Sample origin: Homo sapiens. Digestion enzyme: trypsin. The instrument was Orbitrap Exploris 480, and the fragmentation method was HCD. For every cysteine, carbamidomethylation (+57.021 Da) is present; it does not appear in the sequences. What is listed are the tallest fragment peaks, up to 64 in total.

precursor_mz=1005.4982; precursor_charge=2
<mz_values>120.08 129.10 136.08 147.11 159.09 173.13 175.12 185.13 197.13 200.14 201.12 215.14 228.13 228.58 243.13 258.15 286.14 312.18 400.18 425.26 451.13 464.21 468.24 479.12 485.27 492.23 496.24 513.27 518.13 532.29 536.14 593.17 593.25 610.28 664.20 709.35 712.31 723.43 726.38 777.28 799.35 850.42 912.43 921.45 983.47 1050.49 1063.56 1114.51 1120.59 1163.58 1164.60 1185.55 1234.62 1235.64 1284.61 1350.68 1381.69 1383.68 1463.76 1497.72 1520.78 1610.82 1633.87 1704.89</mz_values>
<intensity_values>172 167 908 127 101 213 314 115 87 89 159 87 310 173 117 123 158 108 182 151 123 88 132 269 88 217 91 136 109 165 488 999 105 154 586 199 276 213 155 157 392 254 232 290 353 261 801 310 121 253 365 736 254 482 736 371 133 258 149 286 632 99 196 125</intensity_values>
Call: GDLNLNVVAMALSGYTDEK
Est. probability: 0.99
PTMs: none; Chemical formula: C86H140N22O31S; Calculated mass: 2008.9776 Da; Precursor error: +2.1 ppm; Matched intensity: 38%; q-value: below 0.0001; Order not shown by the fragments: G1-L3, G14-Y15, T16-E18
Labelled peaks: y(1)-H2O at 129.10 | Y immonium at 136.08 | y(1) at 147.11 | a(3) at 258.15 | b(3) at 286.14 | b(4) at 400.18 | a(5) at 485.27 | y(4) at 492.23 | b(5)-NH3 at 496.24 | b(5) at 513.27 | b(6)-NH3 at 610.28 | b(7)-NH3 at 709.35 | y(6) at 712.31 | b(7) at 726.38 | y(7) at 799.35 | y(8) at 912.43 | y(9) at 983.47 | y(10) at 1114.51 | y(11) at 1185.55 | y(12) at 1284.61 | y(13) at 1383.68 | y(14) at 1497.72 | y(15) at 1610.82